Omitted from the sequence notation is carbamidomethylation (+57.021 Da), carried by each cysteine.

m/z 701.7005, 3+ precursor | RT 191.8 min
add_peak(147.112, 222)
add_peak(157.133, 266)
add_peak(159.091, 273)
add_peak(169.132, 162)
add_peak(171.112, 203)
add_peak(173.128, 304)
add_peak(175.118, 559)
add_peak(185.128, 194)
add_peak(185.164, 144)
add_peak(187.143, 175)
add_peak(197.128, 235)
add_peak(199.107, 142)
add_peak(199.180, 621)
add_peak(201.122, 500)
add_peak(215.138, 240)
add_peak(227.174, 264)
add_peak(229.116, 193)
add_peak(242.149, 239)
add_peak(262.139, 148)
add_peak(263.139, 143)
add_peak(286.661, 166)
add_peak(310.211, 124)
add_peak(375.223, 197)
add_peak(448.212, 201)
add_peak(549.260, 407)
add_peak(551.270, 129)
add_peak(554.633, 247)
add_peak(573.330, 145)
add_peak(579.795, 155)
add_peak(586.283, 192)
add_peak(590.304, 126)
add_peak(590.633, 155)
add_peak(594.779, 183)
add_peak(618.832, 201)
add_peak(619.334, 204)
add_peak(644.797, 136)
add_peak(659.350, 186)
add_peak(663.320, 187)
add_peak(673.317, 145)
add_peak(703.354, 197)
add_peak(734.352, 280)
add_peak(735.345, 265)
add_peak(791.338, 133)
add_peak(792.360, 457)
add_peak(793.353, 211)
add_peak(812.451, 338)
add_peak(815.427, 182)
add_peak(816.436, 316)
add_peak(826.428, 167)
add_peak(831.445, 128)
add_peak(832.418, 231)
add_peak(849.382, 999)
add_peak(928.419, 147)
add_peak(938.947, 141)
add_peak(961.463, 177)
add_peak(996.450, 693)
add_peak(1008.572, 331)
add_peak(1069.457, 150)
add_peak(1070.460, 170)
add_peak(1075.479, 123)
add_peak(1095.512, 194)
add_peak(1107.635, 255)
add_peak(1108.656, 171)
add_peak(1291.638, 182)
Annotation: 175.118 y1; 448.212 y4; 549.260 y5; 735.345 y6; 792.360 y7; 849.382 y8; 996.450 y9; 1095.512 y10; 1291.638 y12; 227.174 b2; 812.451 b7; 1008.572 b9; 1107.635 b10; 199.180 a2; 169.132 int. VP-28; 197.128 int. VP; 201.122 int. ID-28; 229.116 int. ID; 159.091 imm W
Interpretation: LIDQDKVPVVFGGWTSAS(+27.99)R (tentative); alternatively LIDQDKVPVVFGGWTS(+27.99)ASR (tentative)
The peaks do not settle the modification site.
Observed mass: 2102.080 Da

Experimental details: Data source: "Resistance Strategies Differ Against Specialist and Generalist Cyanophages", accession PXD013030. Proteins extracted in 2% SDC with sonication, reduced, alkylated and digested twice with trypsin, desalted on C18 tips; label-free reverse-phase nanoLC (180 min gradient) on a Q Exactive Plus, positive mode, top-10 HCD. Experimental condition: organism: Synechococcus; treatment: cyanophage infection. The proteins underwent trypsin digestion. Ions fragmented via HCD.